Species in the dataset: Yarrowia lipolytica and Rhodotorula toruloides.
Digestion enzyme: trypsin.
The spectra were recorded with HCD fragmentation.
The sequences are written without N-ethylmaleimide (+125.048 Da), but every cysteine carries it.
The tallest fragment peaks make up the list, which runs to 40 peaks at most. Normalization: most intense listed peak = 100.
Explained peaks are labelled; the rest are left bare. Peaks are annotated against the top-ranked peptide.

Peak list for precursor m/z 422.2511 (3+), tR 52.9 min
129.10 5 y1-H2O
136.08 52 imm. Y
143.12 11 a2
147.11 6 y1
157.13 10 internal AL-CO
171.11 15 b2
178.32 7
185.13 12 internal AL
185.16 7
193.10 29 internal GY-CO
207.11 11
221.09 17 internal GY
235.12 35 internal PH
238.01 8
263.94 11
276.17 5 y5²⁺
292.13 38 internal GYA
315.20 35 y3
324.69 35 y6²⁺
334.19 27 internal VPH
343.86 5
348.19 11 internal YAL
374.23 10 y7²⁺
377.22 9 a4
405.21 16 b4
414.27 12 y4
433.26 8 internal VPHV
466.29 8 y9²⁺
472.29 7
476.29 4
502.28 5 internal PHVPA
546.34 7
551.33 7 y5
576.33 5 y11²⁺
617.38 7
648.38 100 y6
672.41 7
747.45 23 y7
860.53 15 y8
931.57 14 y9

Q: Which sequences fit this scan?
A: LGYALVPHVPAK (99%)

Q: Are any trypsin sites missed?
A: No site was missed.

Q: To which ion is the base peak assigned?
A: That's y6 at m/z 648.38, in other words the last 6 residues (PHVPAK), charge 1+.